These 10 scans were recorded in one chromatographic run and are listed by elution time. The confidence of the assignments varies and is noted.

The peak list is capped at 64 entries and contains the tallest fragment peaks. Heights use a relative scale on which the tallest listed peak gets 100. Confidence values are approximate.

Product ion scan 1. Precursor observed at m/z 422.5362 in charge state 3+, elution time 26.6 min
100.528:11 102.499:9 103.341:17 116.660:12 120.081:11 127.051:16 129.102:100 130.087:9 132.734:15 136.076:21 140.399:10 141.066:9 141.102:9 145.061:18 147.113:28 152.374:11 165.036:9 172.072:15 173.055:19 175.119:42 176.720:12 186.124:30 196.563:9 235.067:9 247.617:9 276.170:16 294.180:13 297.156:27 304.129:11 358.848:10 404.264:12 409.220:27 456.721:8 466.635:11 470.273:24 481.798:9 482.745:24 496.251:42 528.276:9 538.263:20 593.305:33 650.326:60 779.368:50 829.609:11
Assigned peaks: 120.08 immonium F | 145.06 a2 | 173.06 b2 | 175.12 y1 | 186.12 int GK | 297.16 y5^2 | 409.22 y3 | 482.75 y9^2 | 496.25 y4 | 538.26 y10-17^2 | 593.31 y5 | 650.33 y6 | 779.37 y7
Possible peptides:
  DGQGKEGPSSFR isolated at M+1	99%
Elemental formula: C52H81N17O20; Share of listed intensity explained: 46%; Protein match: Signal peptide, CUB and EGF-like domain-containing protein 1 (Scube1, A0A2B4RTK8); Residues: 130-141; Residues whose order the peaks leave open: D1-G2, G4-K5, S10-F11

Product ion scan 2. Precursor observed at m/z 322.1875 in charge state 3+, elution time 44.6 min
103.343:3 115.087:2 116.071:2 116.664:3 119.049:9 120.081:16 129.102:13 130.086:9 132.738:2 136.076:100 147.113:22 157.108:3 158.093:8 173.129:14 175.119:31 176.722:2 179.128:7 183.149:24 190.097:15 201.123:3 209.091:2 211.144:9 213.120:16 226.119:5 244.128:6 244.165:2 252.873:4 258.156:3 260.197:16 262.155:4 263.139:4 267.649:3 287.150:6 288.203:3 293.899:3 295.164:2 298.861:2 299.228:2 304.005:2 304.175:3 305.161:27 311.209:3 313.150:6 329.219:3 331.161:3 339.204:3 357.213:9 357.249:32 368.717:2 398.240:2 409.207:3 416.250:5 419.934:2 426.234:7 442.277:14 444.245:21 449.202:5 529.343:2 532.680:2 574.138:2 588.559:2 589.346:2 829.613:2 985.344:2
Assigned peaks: 129.10 y1-18 | 130.09 y1-17 | 136.08 immonium Y | 147.11 y1 | 173.13 int SL-28 | 179.13 y3^2 | 183.15 int PL-28 | 201.12 int SL | 211.14 int PL | 226.12 b2-18 | 244.13 b2 | 260.20 y2 | 311.21 int KSL-18 | 313.15 b3-18 | 329.22 int KSL | 331.16 b3 | 357.25 y3 | 416.25 y7-17^2 | 426.23 b4-18 | 444.25 b4
Possible peptides:
  DKSLYPLK isolated at M+1	90%
Elemental formula: C45H74N10O13; Share of listed intensity explained: 56%; Residues whose order the peaks leave open: D1-K2

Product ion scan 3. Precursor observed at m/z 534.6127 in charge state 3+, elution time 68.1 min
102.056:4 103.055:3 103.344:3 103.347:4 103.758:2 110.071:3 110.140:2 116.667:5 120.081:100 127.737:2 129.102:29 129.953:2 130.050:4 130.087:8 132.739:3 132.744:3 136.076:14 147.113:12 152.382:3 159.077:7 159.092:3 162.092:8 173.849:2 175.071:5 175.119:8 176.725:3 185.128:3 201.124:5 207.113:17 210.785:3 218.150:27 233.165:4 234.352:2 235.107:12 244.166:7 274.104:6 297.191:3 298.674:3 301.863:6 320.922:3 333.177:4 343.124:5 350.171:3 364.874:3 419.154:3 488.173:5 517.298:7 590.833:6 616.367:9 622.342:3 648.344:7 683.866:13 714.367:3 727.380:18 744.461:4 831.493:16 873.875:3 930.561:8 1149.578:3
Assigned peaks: 120.08 immonium F | 129.10 y1-18 | 130.09 y1-17 | 136.08 immonium Y | 147.11 y1 | 159.08 int SA | 185.13 int AL | 201.12 y2-17 | 207.11 a2 | 218.15 y2 | 235.11 b2 | 274.10 int SAD | 333.18 y3 | 350.17 int SYV | 517.30 y5 | 590.83 y11^2 | 616.37 y6 | 648.34 y12^2 | 683.87 y13^2 | 727.38 y14^2 | 744.46 y7 | 831.49 y8 | 930.56 y9
Possible peptides:
  FSADSYVSKVALDAK isolated at M+1	99%
Elemental formula: C72H113N17O24; Share of listed intensity explained: 72%; Protein match: Protocadherin Fat 4 (FAT4, A0A2B4T2G2); Residues: 1409-1423; Residues whose order the peaks leave open: S5-Y6, A11-L12

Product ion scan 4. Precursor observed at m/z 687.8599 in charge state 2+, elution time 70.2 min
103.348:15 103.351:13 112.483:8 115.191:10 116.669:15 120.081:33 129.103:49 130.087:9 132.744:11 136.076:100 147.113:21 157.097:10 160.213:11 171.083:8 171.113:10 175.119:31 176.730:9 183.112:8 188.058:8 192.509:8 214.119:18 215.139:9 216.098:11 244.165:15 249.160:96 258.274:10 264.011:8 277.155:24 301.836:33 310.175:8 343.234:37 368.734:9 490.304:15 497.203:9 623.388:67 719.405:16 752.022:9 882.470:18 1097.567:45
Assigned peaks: 120.08 immonium F | 129.10 y1-18 | 130.09 y1-17 | 136.08 immonium Y | 147.11 y1 | 216.10 int SQ | 249.16 a2 | 277.16 b2 | 343.23 y3 | 490.30 y4 | 719.41 y6 | 882.47 y7 | 1097.57 y9
Possible peptides:
  YISQYTQFPVK isolated at M+1	99%
Elemental formula: C66H96N14O18; Share of listed intensity explained: 56%; Protein match: Zona pellucida sperm-binding protein 2 (ZP2, A0A2B4RGS2); Residues: 168-178; Residues whose order the peaks leave open: Y1-I2, S3-Q4, T6-Q7, P9-V10

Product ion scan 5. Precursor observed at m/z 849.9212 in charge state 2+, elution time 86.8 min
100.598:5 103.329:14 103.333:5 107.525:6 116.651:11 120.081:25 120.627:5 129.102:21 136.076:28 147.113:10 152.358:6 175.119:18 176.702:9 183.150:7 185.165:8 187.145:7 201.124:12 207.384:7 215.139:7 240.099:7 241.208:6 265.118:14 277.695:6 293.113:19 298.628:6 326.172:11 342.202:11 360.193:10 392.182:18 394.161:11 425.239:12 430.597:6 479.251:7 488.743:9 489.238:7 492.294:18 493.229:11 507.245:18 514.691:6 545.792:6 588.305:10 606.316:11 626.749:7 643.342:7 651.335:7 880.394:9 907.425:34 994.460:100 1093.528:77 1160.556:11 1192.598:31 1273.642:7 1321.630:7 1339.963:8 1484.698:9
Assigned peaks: 120.08 immonium F | 136.08 immonium Y | 175.12 y1 | 187.15 a2 | 215.14 b2 | 265.12 int TY | 293.11 int YE | 360.19 b3-18 | 392.18 int YEV | 394.16 int TYE | 479.25 a4 | 489.24 b4-18 | 492.29 y4 | 493.23 int TYEV | 507.25 b4 | 588.31 b5-18 | 606.32 b5 | 907.43 y8 | 994.46 y9 | 1093.53 y10 | 1192.60 y11 | 1321.63 y12 | 1484.70 y13
Possible peptides:
  LTYEVVSGNEDGLFR	99%
Elemental formula: C75H115N19O26; Share of listed intensity explained: 65%; Peptide ends: one end was not made by the enzyme; Residues whose order the peaks leave open: L1-T2, G8-D11, G12-F14

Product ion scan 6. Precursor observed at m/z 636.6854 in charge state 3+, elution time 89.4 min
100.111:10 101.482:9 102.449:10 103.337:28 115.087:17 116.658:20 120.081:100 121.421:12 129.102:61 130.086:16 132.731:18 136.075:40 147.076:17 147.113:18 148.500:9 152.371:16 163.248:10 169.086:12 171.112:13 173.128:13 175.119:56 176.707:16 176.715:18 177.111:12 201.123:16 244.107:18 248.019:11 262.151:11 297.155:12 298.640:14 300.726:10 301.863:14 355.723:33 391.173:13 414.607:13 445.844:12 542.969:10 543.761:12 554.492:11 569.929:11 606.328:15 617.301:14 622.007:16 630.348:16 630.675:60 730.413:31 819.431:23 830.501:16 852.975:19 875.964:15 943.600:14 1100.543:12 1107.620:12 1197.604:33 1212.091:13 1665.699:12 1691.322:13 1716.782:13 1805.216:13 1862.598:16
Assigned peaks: 120.08 immonium F | 136.08 immonium Y | 175.12 y1 | 262.15 y2 | 355.72 b6^2 | 630.35 prec-18^3 | 630.68 prec-17^3 | 730.41 b12^2 | 819.43 y13^2 | 875.96 y14^2 | 1100.54 y8 | 1197.60 y9
Possible peptides:
  RLVQGRPTYFLQWSR isolated at M+1	99%
Elemental formula: C88H135N27O21; Share of listed intensity explained: 38%; Protein match: MAM and LDL-receptor class A domain-containing protein 1 (MALRD1, A0A2B4S394); Residues: 2143-2157; Residues whose order the peaks leave open: V3-R6, T8-Q12

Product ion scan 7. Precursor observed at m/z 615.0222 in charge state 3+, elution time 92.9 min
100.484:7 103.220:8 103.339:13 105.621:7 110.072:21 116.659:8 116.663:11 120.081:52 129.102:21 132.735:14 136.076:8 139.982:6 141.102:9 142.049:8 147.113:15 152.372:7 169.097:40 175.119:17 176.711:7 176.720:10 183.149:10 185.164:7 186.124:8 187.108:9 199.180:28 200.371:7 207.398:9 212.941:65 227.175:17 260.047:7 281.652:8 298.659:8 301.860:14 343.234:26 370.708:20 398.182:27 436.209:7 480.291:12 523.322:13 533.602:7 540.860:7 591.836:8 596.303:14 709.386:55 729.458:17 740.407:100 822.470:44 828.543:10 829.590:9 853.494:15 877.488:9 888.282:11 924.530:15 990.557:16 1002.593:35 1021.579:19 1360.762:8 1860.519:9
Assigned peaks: 110.07 immonium H | 129.10 y1-18 | 136.08 immonium Y | 147.11 y1 | 183.15 a2 | 343.23 y3 | 370.71 y6^2 | 398.18 int PYH | 480.29 y4 | 523.32 b5 | 596.30 int PVNVAN(deam) | 709.39 b7 | 740.41 y6 | 822.47 b8 | 853.49 y7 | 924.53 y8 | 990.56 b10 | 1021.58 y9
Possible peptides:
  IPVNVAN(deam)IPALPYHPVK	90%
Elemental formula: C88H139N21O22; Share of listed intensity explained: 45%; Protein match: Plexin domain-containing protein 2 (PLXDC2, A0A2B4SIE9); Residues: 187-203; Residues whose order the peaks leave open: I1-V5, A6-N7, P12-Y13, P15-V16

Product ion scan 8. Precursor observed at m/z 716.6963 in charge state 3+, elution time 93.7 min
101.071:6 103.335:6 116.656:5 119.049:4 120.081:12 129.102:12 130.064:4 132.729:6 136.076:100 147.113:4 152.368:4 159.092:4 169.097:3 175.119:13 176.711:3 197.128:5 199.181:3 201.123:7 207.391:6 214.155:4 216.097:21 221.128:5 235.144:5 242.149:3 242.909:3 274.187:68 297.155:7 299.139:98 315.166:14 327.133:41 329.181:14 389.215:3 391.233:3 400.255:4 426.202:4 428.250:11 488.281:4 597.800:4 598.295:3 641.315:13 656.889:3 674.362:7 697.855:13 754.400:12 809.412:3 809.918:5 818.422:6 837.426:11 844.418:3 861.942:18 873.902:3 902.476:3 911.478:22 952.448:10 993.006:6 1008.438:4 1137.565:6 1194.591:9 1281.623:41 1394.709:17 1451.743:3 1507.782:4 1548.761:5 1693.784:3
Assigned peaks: 120.08 immonium F | 129.10 y1-18 | 136.08 immonium Y | 147.11 y1 | 159.09 immonium W | 216.10 y3-17^2 | 299.14 a2 | 327.13 b2 | 597.80 y9^2 | 641.32 b5 | 697.86 y11^2 | 754.40 b6 | 902.48 y15-18^2 | 911.48 y15^2 | 993.01 y16^2 | 1137.57 b10-17 | 1194.59 y9 | 1281.62 y10 | 1394.71 y11 | 1507.78 y12
Possible peptides:
  YYARSLISAQ(deam)WRGFWDK	40%

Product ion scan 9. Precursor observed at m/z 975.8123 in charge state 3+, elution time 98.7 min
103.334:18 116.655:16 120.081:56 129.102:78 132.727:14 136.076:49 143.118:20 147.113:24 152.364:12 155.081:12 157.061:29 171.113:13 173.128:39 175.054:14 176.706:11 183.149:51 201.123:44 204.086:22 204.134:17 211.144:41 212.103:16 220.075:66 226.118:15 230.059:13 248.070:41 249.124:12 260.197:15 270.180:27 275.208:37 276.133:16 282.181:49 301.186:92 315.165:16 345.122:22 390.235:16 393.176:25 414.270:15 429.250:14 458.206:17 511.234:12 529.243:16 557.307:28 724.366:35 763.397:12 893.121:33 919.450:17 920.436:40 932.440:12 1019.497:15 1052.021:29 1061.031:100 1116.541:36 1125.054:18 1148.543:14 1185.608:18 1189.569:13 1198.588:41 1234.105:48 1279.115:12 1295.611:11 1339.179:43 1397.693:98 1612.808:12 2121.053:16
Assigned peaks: 120.08 immonium F | 129.10 y1-18 | 136.08 immonium Y | 147.11 y1 | 183.15 int PL-28 | 211.14 int PL | 220.08 a2 | 226.12 int QP | 230.06 b2-18 | 248.07 b2 | 249.12 int TF | 275.21 y2 | 276.13 int FQ | 282.18 int PLA | 345.12 b3 | 390.24 y3 | 429.25 int PLAF | 458.21 b4 | 511.23 b5-18 | 529.24 b5 | 557.31 int PLAFQ | 724.37 int PYTFSK | 763.40 y13^2 | 893.12 y23^3 | 1052.02 y18-18^2 | 1061.03 y18^2 | 1116.54 y19-17^2 | 1125.05 y19^2 | 1185.61 y10 | 1198.59 y20^2 | 1234.11 y21^2 | 1339.18 y23^2 | 1397.69 y12 | 1612.81 y14 | 2121.05 y18
Possible peptides:
  C(cam)SPLAFQPYTFSKPDSEFTFAIDKK isolated at M+1	99%
Elemental formula: C136H198N30O40S; Share of listed intensity explained: 66%; Protein match: Contactin-associated protein-like 2 (Cntnap2, A0A2B4SVV2); Residues: 214-238; Residues whose order the peaks leave open: C1-S2, P8-F11, P14-D15, S16-I22

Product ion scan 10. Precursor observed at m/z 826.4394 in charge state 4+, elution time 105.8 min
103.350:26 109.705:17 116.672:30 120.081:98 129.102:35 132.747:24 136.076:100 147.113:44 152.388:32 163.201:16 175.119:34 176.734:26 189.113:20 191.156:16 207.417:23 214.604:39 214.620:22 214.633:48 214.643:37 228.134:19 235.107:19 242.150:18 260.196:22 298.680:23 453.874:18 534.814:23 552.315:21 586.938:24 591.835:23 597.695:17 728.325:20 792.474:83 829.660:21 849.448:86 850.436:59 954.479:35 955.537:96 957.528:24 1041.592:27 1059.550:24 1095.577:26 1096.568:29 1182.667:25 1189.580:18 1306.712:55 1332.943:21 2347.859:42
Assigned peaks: 120.08 immonium F | 129.10 y1-18 | 136.08 immonium Y | 147.11 y1 | 228.13 a3 | 534.81 b10^2 | 591.84 b11^2 | 792.47 b8 | 850.44 y7 | 955.54 b9 | 1096.57 y9 | 1182.67 b11 | 1306.71 y11
Possible peptides:
  SAPRPALVYINVLDANDNAPIFVPAEYN(deam)KK isolated at M+2	35%
  SAPRPALVYINVLDANDN(deam)APIFVPAEYNKK isolated at M+2	25%
  SAPRPALVYINVLDAN(deam)DNAPIFVPAEYNKK isolated at M+2	20%
  SAPRPALVYINVLDANDNAPIFVPAEYNKK isolated at M+3	5%
Protein match: Cadherin-like protein (M1TA87); Residues: 175-204

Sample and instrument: The sample was prepared from Stylophora pistillata. The study maps spatial protein–protein interactions among the organic matrix proteins embedded in the skeleton of the stony coral Stylophora pistillata. Cleaned, powdered skeleton was chemically cross-linked with BS3, then decalcified in EDTA, giving EDTA-soluble and EDTA-insoluble protein fractions. Cross-linked peptides were identified by tandem mass spectrometry to build interaction networks. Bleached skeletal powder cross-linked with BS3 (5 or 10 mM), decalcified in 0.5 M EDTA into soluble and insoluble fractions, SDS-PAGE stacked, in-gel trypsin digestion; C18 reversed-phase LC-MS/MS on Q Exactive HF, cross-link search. Experimental condition: material: skeleton (cleaned skeletal powder); treatment: BS3 cross-linking; extract: EDTA-soluble skeletal organic matrix. The proteins underwent trypsin digestion. The experiment used Q Exactive HF as its mass spectrometer.